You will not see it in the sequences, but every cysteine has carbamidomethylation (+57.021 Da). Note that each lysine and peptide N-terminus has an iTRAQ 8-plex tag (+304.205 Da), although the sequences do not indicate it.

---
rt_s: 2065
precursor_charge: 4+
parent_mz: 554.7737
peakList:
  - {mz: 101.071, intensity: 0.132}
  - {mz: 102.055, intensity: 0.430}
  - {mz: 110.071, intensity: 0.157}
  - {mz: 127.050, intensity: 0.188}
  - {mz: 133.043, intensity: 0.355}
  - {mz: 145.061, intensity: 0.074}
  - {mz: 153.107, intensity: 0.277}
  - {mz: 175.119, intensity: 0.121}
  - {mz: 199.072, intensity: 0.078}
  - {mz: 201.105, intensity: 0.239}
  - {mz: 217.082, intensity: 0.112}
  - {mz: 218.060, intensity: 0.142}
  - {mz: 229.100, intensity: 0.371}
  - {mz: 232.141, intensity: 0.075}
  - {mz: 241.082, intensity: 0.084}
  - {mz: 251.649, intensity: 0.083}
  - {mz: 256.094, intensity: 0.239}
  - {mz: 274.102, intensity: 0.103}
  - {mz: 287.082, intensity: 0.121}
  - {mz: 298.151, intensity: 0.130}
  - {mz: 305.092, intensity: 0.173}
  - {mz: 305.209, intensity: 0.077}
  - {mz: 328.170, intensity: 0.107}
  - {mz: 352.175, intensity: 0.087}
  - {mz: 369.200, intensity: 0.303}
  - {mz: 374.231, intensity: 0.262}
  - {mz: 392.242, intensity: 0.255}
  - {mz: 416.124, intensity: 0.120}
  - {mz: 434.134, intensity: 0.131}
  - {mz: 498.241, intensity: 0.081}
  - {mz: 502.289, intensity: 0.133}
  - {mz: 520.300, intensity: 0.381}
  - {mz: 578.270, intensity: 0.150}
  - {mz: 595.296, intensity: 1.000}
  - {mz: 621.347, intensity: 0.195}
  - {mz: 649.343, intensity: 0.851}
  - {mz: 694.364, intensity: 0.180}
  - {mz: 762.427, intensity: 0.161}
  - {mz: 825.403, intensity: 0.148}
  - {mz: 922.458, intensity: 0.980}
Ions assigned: y1 +R = 175.119, y2 +G = 232.141, y3 +H = 369.200, y4 +E = 498.241, y5 +P = 595.296, y5²⁺ = 298.151, y6 +V = 694.364, y7 +M = 825.403, b1 +S = 392.242, b2 +Q = 520.300, b3 +E = 649.343, b4 +L = 762.427, b5 +C = 922.458, y3-NH3 = 352.175, y5-NH3 = 578.270, b2-H2O = 502.289, a3 = 621.347, int GS-H2O = 127.050, int GS = 145.061, int SE-H2O = 199.072, int PM-CO = 201.105, int SE = 217.082, int CG = 218.060, int PM = 229.100, int GSE-H2O = 256.094, int GSE = 274.102, int CGS-H2O = 287.082, int CGS = 305.092, int VPM = 328.170, int CGSE = 434.134, immonium Q = 101.071, immonium E = 102.055, immonium H = 110.071, immonium C(cam) = 133.043
Best hit: SQELCGSEVPMVPEHGR (very high)
Modified residues: only the fixed ones; Theoretical neutral mass: 2215.0668 Da; Error: -0.5 ppm; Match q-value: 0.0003; From protein: Alpha-2-macroglobulin (LOC102175560, A0A452EU19); Protein's organism: Capra hircus; Measured neutral mass: 2215.066 Da; Order taken from the database: G6-P10

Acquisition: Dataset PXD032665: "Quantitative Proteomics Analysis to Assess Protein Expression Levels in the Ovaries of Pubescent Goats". In terms of species, the sample is from Capra hircus. Conditions of this sample: strain: Anhui white goat; material: ovary; itraq mix: prepubertal and pubertal ovaries. The peptides come from proteins digested with trypsin. The instrument was Q Exactive HF.